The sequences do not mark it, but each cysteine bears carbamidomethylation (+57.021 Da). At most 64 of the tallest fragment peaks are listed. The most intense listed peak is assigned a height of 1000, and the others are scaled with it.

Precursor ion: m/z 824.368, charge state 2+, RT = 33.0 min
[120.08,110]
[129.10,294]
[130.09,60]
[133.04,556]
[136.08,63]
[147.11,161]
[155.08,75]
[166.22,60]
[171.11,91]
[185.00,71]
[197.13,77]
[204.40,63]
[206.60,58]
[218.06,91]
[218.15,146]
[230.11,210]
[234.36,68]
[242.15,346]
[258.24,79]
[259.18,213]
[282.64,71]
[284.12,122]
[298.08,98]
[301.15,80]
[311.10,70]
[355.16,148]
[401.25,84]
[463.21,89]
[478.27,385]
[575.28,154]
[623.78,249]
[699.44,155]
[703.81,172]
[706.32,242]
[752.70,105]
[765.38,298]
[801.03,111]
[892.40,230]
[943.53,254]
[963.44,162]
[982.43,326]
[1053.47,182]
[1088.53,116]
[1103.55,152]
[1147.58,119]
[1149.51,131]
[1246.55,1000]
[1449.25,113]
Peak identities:
m/z 129.10: y1-H2O
m/z 130.09: y1-NH3
m/z 133.04: imm. C(cam)
m/z 147.11: y1
m/z 242.15: b3
m/z 355.16: internal PGEA
m/z 575.28: y5
m/z 623.78: y11(2+)
m/z 703.81: y12(2+)
m/z 706.32: y6
m/z 892.40: y7
m/z 963.44: y8
m/z 1149.51: y10
m/z 1246.55: y11
Peptide matches:
1. GALCPGEAWMNDAQK, 0.99
Mods: only the fixed ones | Molecular formula: C69H106N20O23S2 | Calculated mass: 1646.7181 Da | Intensity explained: 47% | Backbone bonds with an ion: 8 of 14 | Organism: Anaerostipes caccae | Measured neutral mass: 1646.721 Da

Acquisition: The study covers Anaerostipes caccae and Pseudoramibacter alactolyticus. Sample details: material: cells; time: mid-exponential phase. The digestion used trypsin. How were the spectra acquired? On Q Exactive, using HCD.